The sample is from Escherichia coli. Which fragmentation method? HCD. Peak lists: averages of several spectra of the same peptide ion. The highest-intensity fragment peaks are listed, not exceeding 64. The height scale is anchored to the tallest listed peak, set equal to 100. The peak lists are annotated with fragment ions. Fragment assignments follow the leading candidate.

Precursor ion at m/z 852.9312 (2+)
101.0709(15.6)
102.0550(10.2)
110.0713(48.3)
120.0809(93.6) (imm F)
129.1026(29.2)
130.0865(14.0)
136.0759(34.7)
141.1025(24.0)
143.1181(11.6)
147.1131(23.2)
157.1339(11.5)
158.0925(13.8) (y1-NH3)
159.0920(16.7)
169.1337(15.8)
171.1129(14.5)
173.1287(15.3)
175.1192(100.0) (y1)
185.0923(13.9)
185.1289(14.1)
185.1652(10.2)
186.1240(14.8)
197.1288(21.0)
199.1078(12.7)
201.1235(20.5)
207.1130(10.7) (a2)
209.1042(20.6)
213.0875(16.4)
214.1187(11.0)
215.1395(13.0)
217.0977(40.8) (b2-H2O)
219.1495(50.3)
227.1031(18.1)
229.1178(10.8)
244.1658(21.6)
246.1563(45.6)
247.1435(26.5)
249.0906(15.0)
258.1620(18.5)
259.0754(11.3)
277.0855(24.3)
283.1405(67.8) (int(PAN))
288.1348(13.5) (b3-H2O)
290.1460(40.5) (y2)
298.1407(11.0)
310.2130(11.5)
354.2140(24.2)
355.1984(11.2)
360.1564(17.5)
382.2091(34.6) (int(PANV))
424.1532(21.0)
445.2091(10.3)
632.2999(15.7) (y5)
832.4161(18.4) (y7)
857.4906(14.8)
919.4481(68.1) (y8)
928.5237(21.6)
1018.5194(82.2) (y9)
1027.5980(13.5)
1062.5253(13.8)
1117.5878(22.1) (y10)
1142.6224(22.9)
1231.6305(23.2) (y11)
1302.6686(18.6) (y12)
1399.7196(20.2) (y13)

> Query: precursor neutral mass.
1703.848 Da = 2 × (m/z − 1.00728).

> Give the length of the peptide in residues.
Residues: 16.

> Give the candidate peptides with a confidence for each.
* FSAPANVVSSILNDDR, 0.99

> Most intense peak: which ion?
The signal at m/z 175.1192 corresponds to y1, namely the last residue (R), charge 1+.

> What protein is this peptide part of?
Fatty acid oxidation complex subunit alpha (fadJ, P77399), residues 559 to 574.

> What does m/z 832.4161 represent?
m/z 832.4161 represents y7, namely the last 7 residues (SILNDDR), charge 1+.

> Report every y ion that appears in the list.
y1, y2, y5, y7, y8, y9, y10, y11, y12 and y13.